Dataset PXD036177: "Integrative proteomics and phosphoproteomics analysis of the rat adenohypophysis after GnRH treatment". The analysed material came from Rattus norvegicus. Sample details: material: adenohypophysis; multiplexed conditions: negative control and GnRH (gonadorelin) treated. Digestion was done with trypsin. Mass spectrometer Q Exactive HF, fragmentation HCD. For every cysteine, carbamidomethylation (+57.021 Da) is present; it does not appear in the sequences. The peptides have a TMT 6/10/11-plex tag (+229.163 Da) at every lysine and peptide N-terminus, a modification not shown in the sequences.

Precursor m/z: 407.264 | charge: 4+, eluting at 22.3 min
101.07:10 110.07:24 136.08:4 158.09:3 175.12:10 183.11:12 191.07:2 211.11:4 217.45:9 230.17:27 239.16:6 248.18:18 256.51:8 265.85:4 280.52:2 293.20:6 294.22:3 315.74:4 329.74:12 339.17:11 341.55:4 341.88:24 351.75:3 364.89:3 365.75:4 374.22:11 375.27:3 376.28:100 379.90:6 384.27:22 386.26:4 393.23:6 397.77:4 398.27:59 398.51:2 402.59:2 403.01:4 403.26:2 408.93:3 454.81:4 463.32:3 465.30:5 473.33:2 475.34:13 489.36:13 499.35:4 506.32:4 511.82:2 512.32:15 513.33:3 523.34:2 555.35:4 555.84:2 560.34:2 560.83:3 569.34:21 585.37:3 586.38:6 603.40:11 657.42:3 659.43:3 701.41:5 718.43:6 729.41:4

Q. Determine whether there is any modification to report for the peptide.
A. No reportable modification.

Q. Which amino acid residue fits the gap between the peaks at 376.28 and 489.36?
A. A residue mass of 113.08, that of leucine or isoleucine (L/I), matches the observed gap of 113.08.

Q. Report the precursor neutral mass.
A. 1625.027 Da [(m/z − 1.00728) × 4].

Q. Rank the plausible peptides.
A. KAHLDNLK (near certain, 99%)

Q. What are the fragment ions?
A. [(376.28, "y1"), (489.36, "y2"), (603.40, "y3"), (718.43, "y4"), (294.22, "b1^2+"), (329.74, "b2^2+"), (398.27, "b3^2+"), (265.85, "b3^3+"), (454.81, "b4^2+"), (512.32, "b5^2+"), (341.88, "b5^3+"), (569.34, "b6^2+"), (379.90, "b6^3+"), (586.38, "y3-NH3"), (701.41, "y4-NH3"), (560.34, "b6-H2O^2+"), (560.83, "b6-NH3^2+"), (403.01, "p-NH3^4+"), (110.07, "Imm-H"), (230.17, "intact tag"), (403.26, "p-NH3^4+ 13C")]

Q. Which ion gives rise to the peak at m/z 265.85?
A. The ion observed at m/z 265.85 is b3^3+. It represents the first 3 residues (KAH), charge 3+.